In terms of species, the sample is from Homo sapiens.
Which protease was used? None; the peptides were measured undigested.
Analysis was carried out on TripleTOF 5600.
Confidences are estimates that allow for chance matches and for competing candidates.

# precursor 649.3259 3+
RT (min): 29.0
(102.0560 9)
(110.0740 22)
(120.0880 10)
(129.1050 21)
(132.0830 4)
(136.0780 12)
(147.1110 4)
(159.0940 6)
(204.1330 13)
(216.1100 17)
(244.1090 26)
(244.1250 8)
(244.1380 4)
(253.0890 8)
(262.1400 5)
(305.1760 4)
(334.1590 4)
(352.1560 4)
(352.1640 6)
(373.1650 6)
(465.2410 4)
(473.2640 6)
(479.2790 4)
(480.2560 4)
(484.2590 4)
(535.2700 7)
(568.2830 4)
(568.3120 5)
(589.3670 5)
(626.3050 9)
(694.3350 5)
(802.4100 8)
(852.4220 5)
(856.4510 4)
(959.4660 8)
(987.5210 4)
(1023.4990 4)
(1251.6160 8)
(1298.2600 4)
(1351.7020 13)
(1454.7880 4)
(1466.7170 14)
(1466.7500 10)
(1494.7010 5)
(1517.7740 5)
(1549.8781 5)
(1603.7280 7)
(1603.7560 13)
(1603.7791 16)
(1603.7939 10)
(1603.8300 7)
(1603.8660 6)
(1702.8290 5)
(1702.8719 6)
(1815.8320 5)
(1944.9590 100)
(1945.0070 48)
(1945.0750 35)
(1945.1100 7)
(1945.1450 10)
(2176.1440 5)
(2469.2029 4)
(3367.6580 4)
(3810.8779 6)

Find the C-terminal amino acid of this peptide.
Residue: lysine (K).

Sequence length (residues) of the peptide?
It has 17 residues.

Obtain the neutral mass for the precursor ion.
1944.956 Da; that is (m/z − 1.00728) times 3.

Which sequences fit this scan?
GWVHDVLGRNWACFTGK
Reliability: 0.99

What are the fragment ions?
b2 (244.1090) | H immonium (110.0740) | y1-H2O (129.1050) | a2 (216.1100) | y14 (1603.7791) | y13 (1466.7170) | y2 (204.1330) | y12 (1351.7020) | y6 (626.3050) | y14++ (802.4100) | y14+++ (535.2700) | VHD internal (352.1640) | W immonium (159.0940) | b13 (1494.7010) | y15 (1702.8290) | b6 (694.3350) | y3 (305.1760) | HDVL internal (465.2410) | y1 (147.1110) | y15+++ (568.2830)